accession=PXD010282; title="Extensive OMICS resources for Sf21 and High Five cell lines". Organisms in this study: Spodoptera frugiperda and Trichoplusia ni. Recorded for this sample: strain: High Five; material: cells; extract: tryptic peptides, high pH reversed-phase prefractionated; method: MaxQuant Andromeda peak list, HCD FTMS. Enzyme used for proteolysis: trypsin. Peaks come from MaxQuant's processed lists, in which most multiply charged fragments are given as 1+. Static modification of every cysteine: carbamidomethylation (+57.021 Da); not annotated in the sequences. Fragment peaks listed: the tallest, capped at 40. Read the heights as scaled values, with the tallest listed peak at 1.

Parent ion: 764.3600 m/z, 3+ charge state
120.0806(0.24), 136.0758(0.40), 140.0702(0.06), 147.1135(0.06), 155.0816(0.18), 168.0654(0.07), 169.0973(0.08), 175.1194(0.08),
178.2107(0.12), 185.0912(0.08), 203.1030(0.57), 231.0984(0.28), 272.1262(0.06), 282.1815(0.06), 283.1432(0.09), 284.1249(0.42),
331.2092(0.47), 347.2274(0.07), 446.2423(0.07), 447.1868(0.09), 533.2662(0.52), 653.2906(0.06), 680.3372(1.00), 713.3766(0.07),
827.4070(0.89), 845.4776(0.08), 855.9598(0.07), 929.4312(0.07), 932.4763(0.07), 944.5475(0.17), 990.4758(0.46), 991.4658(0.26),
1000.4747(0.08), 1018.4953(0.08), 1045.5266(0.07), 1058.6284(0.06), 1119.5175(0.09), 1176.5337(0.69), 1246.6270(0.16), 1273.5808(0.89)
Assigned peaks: 175.1194 -> y1 +R | 331.2092 -> y3 +GV | 446.2423 -> y4 +D | 533.2662 -> y5 +S | 680.3372 -> y6 +F | 827.4070 -> y7 +F | 990.4758 -> y8 +Y | 1119.5175 -> y9 +E | 1176.5337 -> y10 +G | 1273.5808 -> y11 +P | 1018.4953 -> b11 | 713.3766 -> b8-H2O | 929.4312 -> b10-H2O | 1000.4747 -> b11-H2O | 155.0816 -> int(PG) | 169.0973 -> int(AP) | 272.1262 -> int(DGV) | 284.1249 -> int(PGE) | 447.1868 -> int(PGEY) | 120.0806 -> immonium F | 136.0758 -> immonium Y
Matches:
* MGSLLAGTSEAPGEYFFSDGVR [90%]
Chemical formula: C101H151N25O34S | Monoisotopic mass: 2290.0576 Da | Mass error: +0.2 ppm | Measured neutral mass: 2290.058 Da | Cleavage: one end was not made by the enzyme